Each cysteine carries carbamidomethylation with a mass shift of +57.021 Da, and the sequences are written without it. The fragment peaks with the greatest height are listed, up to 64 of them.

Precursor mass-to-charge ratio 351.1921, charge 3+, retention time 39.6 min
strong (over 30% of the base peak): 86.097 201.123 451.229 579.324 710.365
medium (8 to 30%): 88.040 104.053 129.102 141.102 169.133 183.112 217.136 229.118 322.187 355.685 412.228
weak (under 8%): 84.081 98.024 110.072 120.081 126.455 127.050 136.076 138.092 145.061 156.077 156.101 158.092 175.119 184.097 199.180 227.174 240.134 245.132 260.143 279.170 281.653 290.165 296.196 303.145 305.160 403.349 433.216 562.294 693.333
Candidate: DLIMKEFR
Est. probability: 0.99
Also possible: none in contention
PTMs: none; Formula: C47H78N12O13S; Explained intensity: 82%; From protein: ATP-dependent RNA helicase eIF4A (SMACR_00367, A0A8S8ZRD4); Organism: Sordaria macrospora; Measured neutral mass: 1050.554 Da; Residues the ladder does not order: D1-L2
Identified fragments:
201.123	a2+
86.097	Imm-L/I
579.324	y4+
710.365	y5+
451.229	y3+
322.187	y2+
217.136	internal IM-CO
355.685	y5++
104.053	Imm-M
229.118	b2+
88.040	a1+
412.228	y6++
175.119	y1+
84.081	Imm-K-NH3
199.180	internal LI-CO
433.216	y3-H2O+
290.165	y4++
281.653	y4-NH3++
245.132	internal IM
562.294	y4-NH3+
260.143	internal MK
158.092	y1-NH3+
227.174	internal LI
693.333	y5-NH3+
120.081	Imm-F
305.160	y2-NH3+

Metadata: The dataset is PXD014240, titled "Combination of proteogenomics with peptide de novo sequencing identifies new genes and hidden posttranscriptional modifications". The sample is from Sordaria macrospora. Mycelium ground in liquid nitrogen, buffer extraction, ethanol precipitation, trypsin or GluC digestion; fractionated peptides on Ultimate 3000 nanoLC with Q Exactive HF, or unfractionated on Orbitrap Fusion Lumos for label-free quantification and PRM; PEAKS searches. The sample: strain: R19027 (wild type); genotype: wild type; genome: PRJNA391581; material: mycelium; time: 7 days; medium: BMM liquid medium; method: trypsin digestion, pH 8. The proteins had been digested by trypsin.